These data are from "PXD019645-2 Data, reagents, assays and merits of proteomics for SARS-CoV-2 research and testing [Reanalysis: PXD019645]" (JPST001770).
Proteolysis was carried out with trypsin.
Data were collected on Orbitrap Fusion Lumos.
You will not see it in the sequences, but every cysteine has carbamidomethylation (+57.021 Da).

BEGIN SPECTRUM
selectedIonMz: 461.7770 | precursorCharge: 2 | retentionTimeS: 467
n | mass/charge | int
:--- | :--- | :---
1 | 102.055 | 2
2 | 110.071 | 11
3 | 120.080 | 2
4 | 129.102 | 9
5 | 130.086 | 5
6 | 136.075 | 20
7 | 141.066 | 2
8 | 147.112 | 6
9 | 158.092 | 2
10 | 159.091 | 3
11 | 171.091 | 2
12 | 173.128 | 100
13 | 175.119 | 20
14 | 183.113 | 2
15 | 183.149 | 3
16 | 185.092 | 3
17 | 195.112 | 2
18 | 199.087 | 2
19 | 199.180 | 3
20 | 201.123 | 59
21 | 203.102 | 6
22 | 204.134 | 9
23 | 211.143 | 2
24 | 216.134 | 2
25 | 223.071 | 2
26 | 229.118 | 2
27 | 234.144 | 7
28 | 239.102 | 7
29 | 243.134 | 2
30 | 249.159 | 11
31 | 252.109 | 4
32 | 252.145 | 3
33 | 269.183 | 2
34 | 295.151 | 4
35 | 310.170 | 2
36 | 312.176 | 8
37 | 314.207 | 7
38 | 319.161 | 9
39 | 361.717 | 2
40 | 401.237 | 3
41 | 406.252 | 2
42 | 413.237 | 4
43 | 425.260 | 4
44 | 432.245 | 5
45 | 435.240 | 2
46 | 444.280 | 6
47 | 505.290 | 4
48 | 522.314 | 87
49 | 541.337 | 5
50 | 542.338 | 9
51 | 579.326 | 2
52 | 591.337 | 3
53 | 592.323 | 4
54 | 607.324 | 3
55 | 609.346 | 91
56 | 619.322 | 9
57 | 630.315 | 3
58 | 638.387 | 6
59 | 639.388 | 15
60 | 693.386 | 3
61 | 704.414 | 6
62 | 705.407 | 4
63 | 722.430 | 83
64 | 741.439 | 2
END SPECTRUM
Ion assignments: y1 = 175.119 | y2 = 312.176 | y3 = 425.260 | y4 = 522.314 | y5 = 609.346 | y6 = 722.430 | y6++ = 361.717 | b2 = 201.123 | b3 = 314.207 | b4 = 401.237 | y1-NH3 = 158.092 | y2-NH3 = 295.151 | y4-NH3 = 505.290 | y5-H2O = 591.337 | y5-NH3 = 592.323 | y6-H2O = 704.414 | y6-NH3 = 705.407 | b2-H2O = 183.113 | a2 = 173.128 | int PL-CO = 183.149 | int SP = 185.092 | int PL = 211.143 | imm H = 110.071
Matches:
1. SLLSPLHR | 0.99
Formula: C41H71N13O11
Monoisotopic mass: 921.5396 Da
Precursor mass error: -0.2 ppm
Explained intensity: 71%
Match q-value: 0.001
Neutral mass: 921.539 Da
Order not fixed by the main ion series: S1-L2